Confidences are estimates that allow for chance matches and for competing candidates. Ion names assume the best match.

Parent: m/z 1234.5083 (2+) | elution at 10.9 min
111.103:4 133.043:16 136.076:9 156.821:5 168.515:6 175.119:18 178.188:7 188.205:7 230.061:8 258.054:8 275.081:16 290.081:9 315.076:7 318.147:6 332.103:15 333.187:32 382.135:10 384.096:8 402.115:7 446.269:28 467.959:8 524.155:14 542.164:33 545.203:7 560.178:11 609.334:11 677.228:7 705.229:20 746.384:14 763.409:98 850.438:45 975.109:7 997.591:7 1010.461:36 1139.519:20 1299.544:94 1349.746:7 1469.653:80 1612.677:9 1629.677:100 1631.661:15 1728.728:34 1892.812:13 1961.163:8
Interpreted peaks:
y1 +R: 175.12
y3 +GT: 333.19
y4 +L: 446.27
y5 +Y: 609.33
y7 +PG: 763.41
y8 +S: 850.44
y9 +C[+57.0215]: 1010.46
y10 +E: 1139.52
y11 +C[+57.0215]: 1299.54
y13 +GL: 1469.65
y14 +C[+57.0215]: 1629.68
y15 +V: 1728.73
b2 +C[+57.0215]N: 275.08
b3 +G: 332.10
y7-NH3: 746.38
y14-NH3: 1612.68
b2-NH3: 258.05
b3-NH3: 315.08
b6-NH3: 560.18
a1: 133.04
C[+57.0215]E internal: 290.08
PGY internal: 318.15
imm. Y: 136.08
Best match: C[+57.0215]NGSGTYVC[+57.0215]GLC[+57.0215]EC[+57.0215]SPGYLGTR, confident
Modified residues: carbamidomethylation on C1, carbamidomethylation on C9, carbamidomethylation on C12 and carbamidomethylation on C14
Molecular formula: C99H154N30O36S4
Precursor mass error: -0.2 ppm
Bond coverage: 14 of 21
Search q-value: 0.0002
Measured neutral mass: 2467.002 Da
Order taken from the database: C1-N2, S4-Y7, G10-L11, P16-G17, G20-T21

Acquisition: Protease used: trypsin. Acquisition instrument: Orbitrap Fusion Lumos.